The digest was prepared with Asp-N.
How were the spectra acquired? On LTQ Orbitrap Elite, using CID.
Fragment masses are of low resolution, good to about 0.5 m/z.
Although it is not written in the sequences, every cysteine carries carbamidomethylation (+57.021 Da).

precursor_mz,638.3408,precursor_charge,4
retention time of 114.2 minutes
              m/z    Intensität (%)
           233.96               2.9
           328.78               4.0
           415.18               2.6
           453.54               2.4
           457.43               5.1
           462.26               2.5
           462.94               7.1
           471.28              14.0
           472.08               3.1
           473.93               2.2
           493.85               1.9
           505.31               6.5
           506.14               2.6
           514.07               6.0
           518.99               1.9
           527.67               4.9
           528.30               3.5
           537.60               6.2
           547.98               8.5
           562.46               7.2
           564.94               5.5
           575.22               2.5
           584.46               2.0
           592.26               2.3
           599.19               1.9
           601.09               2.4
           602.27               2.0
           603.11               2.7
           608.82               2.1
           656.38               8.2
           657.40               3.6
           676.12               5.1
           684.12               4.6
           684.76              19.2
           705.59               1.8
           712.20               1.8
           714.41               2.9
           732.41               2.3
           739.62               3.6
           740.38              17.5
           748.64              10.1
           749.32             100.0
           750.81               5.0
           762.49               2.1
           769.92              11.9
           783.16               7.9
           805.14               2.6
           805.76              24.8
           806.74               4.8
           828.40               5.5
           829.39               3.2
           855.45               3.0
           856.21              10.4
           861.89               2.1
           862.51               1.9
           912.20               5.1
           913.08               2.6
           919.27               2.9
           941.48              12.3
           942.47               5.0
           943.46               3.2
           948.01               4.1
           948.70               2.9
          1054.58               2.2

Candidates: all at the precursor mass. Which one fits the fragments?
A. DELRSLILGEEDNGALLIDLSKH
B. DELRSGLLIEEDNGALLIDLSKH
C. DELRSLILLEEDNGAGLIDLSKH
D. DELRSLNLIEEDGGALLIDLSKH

Answer: D
Match counts for b and y ions: 14 for A, 8 for B, 18 for C and 24 for D.

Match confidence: high
Fragment annotation:
ion	m/z
y14++	749.32
y15++	805.76
y13++	684.76
b8++	471.28
b8	941.48
y11++	562.46
b7	828.40
b8 iso1	942.47
b7 iso1	829.39
b9	1054.58